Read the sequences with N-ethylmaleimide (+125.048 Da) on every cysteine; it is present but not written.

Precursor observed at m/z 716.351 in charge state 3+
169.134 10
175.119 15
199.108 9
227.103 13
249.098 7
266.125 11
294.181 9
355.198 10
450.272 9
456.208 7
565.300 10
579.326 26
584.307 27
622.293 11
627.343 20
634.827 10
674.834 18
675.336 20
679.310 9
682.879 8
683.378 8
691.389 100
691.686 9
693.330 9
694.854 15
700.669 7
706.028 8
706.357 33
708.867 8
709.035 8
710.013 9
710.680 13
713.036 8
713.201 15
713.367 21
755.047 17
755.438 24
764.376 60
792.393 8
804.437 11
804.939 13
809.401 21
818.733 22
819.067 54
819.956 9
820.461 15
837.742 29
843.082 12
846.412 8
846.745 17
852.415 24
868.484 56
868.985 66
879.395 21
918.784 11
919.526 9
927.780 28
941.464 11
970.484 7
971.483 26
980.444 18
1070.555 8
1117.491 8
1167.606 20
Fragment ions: 294.18 = y2, 450.27 = y4, 565.30 = y5, 971.48 = y8, 1070.56 = y9, 1167.61 = y10, 584.31 = y10^2, 634.83 = y11^2, 941.46 = y17^2, 266.13 = b2, 622.29 = b5, 693.33 = b6, 764.38 = b7, 879.40 = b8, 980.44 = b9, 249.10 = b2-NH3, 710.68 = prec-NH3^3
Best candidate: HQLQDAADTPVYDKN(+0.98)GVFK 0.99
Formula: C95H143N25O32
Intensity explained: 24%
Cleavages seen: 11 of 18
From protein: THO complex subunit 2 (tho2, E2QCS8)
Taxon: Drosophila melanogaster
Observed mass: 2146.031 Da
Residues the ladder does not order: H1-Q2, L3-D5, Y12-K14, G16-V17, F18-K19

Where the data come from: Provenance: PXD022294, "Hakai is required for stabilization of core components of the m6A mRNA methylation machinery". Source organism: Drosophila melanogaster. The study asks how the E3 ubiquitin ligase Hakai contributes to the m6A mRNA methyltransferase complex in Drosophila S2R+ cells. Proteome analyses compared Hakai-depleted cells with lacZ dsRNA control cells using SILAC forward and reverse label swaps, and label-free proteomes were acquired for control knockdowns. Experimental condition: strain: S2R+; material: cells; genotype: control knockdown (lacZ dsRNA). The digestion used trypsin. The instrument was Q Exactive Plus, and the fragmentation method was HCD.